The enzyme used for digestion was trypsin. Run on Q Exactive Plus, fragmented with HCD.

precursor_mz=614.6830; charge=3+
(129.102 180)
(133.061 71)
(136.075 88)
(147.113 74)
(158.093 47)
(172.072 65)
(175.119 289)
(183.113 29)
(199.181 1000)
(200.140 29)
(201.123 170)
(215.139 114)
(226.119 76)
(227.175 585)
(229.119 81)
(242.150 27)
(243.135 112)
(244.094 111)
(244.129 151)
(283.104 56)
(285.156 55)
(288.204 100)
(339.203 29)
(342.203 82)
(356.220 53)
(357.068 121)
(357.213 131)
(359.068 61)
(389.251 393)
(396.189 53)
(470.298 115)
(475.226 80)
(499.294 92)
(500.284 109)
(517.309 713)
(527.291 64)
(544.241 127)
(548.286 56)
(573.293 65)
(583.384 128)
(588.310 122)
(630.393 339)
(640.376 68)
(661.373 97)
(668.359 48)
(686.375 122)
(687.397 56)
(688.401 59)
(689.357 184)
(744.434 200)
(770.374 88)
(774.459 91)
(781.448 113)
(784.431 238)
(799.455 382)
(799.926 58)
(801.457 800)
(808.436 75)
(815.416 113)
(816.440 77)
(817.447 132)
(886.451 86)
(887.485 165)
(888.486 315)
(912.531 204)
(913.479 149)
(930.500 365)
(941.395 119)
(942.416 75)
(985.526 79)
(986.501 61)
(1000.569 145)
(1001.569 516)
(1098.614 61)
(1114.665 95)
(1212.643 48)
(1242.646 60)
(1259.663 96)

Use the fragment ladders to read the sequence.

Neutral precursor mass: 1841.027 Da, from m/z 614.6830 at charge 3+.

The y series is read from the C-terminus and starts from water plus a proton (19.018):
y1 175.119: +156.101 = R
y2 288.204: +113.085 = L/I
y3 389.251: +101.047 = T
y4 517.309: +128.058 = Q
y5 630.393: +113.084 = L/I
y6 744.434: +114.041 = N
y7 801.457: +57.023 = G
y8 930.500: +129.043 = E
y 1259.663: +329.163 = a gap of unknown composition
Taking the last y ion from MH+ leaves 582.37 = a gap of unknown composition

b ladder (N-terminus first), start = proton (1.007):
b2 227.175: +226.168 = tentatively L/I + L/I
b3 342.203: +115.028 = D
b4 470.298: +128.095 = K
b5 583.384: +113.086 = L/I
b7 799.455: +216.071 = maybe D + T, or E + S; order not shown
b 1098.614: +299.159 = maybe L/I + W; order not shown
b 1212.643: +114.029 = N

Joining the ladders at b 799.455 and y 930.500: 113.09 = L/I

That gives [226.168 Da]DKL[216.071 Da]LEGNLQTLR; these steps do not settle the rest. I and L are not distinguished.

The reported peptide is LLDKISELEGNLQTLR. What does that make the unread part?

- LL: calculated 226.168, observed 226.168
- SE: calculated 216.075, observed 216.071
Whole peptide: calculated 1841.026 Da, measured 1841.027.

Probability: 99%
Marked peaks:
175.119  y1
288.204  y2
389.251  y3
517.309  y4
630.393  y5
744.434  y6
801.457  y7
930.500  y8
1259.663  y11
808.436  y14++
227.175  b2
342.203  b3
470.298  b4
583.384  b5
799.455  b7
1098.614  b10
1212.643  b11
158.093  y1-NH3
499.294  y4-H2O
500.284  y4-NH3
784.431  y7-NH3
913.479  y8-NH3
799.926  y14-NH3++
781.448  b7-H2O
199.181  a2
172.072  internal GN
183.113  internal IS-H2O
201.123  internal IS
215.139  internal TL
229.119  internal LD
242.150  internal LQ
243.135  internal EL
244.129  internal DK
285.156  internal GNL
357.213  internal LDK